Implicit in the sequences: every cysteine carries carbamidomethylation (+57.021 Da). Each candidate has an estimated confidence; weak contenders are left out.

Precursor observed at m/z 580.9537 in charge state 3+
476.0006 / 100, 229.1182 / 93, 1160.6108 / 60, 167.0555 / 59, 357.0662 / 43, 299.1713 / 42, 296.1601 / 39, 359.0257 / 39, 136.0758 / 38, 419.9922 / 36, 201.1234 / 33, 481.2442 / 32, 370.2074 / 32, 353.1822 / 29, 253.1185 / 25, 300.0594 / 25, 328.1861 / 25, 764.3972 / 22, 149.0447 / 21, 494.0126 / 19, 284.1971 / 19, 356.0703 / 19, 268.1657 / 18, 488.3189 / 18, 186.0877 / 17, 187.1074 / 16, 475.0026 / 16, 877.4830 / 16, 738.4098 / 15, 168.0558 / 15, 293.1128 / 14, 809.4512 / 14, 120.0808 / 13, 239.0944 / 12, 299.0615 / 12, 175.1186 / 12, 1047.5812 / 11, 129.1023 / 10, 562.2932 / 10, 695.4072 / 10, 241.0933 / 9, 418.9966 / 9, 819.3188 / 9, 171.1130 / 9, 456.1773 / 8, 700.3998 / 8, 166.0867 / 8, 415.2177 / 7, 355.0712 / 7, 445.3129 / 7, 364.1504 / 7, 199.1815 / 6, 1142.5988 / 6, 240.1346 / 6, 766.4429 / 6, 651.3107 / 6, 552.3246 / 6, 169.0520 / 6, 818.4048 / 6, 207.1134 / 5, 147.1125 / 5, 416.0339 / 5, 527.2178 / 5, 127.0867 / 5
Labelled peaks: y1 +K (147.11) | y4 +GK(+43.01)L (488.32) | y6 +SY (738.41) | y7 +A (809.45) | b2 +YE (293.11) | b3 +Y (456.18) | b6 +YEA (819.32) | y1-H2O (129.10) | Y immonium (136.08)
Likeliest peptide: YEYYEALASYGK(+43.01)LK (long shot)
Measured neutral mass: 1739.839 Da

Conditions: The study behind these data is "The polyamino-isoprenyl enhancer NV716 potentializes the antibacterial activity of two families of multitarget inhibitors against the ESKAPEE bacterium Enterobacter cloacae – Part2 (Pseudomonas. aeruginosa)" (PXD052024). In terms of species, the sample is from Pseudomonas aeruginosa BWHPSA046. Conditions of this sample: strain: PAO1; material: total cell lysate; extract: streptavidin enrichment of desthiobiotin-clicked proteins. The digest was prepared with trypsin. The instrument was Q Exactive Plus. Fragment m/z values are singly charged equivalents where a charge could be assigned, and as recorded otherwise.